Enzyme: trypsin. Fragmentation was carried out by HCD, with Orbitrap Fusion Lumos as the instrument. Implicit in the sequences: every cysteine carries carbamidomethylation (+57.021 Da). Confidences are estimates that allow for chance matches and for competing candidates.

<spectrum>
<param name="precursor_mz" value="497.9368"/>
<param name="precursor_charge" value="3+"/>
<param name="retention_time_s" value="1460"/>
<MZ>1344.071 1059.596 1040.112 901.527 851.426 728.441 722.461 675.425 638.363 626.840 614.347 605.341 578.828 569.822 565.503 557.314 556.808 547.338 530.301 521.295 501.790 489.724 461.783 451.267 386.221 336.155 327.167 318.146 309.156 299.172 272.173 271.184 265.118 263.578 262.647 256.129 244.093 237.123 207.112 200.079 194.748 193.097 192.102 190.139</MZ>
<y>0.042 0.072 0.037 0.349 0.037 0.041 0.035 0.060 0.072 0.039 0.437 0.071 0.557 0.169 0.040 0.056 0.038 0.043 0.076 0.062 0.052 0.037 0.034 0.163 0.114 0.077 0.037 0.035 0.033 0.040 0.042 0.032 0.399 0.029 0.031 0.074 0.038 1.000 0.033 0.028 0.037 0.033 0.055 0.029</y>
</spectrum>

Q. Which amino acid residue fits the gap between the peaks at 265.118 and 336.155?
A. Subtraction gives 71.037, which matches the residue mass of alanine (A) (71.037).

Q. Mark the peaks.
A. 272.173 [y2]; 547.338 [y4]; 675.425 [y5]; 901.527 [y7]; 451.267 [y7²⁺]; 501.790 [y8²⁺]; 1059.596 [y9]; 530.301 [y9²⁺]; 578.828 [y10²⁺]; 386.221 [y10³⁺]; 614.347 [y11²⁺]; 265.118 [b2]; 336.155 [b3]; 521.295 [y9-H2O²⁺]; 569.822 [y10-H2O²⁺]; 605.341 [y11-H2O²⁺]; 318.146 [b3-H2O]; 237.123 [a2]; 256.129 [int(PGT)]; 327.167 [int(APGT)]

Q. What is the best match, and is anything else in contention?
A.
* TYAPGTPEKKFPR, 99%